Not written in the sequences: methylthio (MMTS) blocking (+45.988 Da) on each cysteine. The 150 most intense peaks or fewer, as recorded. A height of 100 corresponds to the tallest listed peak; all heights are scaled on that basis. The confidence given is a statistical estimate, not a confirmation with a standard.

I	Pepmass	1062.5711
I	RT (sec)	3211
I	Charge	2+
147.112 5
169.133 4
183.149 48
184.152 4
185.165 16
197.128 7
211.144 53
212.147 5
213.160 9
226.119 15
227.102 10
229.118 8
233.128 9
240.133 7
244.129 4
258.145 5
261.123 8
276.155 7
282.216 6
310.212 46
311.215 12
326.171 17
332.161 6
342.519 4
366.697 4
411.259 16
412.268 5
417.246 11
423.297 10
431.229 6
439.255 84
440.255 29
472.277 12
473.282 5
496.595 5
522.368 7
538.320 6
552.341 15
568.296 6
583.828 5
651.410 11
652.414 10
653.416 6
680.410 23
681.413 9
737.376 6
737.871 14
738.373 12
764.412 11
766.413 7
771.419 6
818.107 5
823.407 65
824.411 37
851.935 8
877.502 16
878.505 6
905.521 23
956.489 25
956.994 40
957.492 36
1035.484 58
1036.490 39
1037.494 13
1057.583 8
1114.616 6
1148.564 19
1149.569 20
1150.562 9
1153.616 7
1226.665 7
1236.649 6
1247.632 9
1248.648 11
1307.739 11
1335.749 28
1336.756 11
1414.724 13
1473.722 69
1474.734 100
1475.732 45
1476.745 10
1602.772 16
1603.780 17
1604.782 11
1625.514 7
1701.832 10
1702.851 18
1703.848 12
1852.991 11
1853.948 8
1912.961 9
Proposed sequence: IVPIVEPEVLPDGPHDLER
Assignment confidence: near certain
PTMs: none
Monoisotopic mass: 2123.1263 Da
Precursor error: +0.6 ppm
Backbone bonds with an ion: 10 of 18
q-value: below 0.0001
Measured neutral mass: 2123.128 Da
Labelled peaks:
- y(13)+i, 1474.734
- internal PIVE, 439.255
- y(13), 1473.722
- y(7), 823.407
- y(9), 1035.484
- b(3), 310.212
- y(13)+2i, 1475.732
- y(17)(2+)+i, 956.994
- y(9)+i, 1036.490
- y(7)+i, 824.411
- y(17)(2+)+2i, 957.492
- internal PIVE+i, 440.255
- y(17)(2+), 956.489
- y(10)+i, 1149.569
- y(10), 1148.564
- y(14)+i, 1603.780
- internal VEP, 326.171
- y(14), 1602.772
- b(8), 877.502
- a(2), 185.165
- y(9)+2i, 1037.494
- b(3)+i, 311.215
- b(6), 651.410
- y(3), 417.246
- y(14)+2i, 1604.782
- b(4), 423.297
- y(13)+3i, 1476.745
- y(15), 1701.832
- y(11), 1247.632
- y(10)+2i, 1150.562
- b(2), 213.160
- b(5), 522.368
- y(13)(2+), 737.376
- b(8)+i, 878.505
- a(3), 282.216

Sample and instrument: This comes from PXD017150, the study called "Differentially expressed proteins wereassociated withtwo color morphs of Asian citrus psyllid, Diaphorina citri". Taxonomy: Diaphorina citri. Proteins were proteolysed with trypsin. For these measurements the instrument was Q Exactive.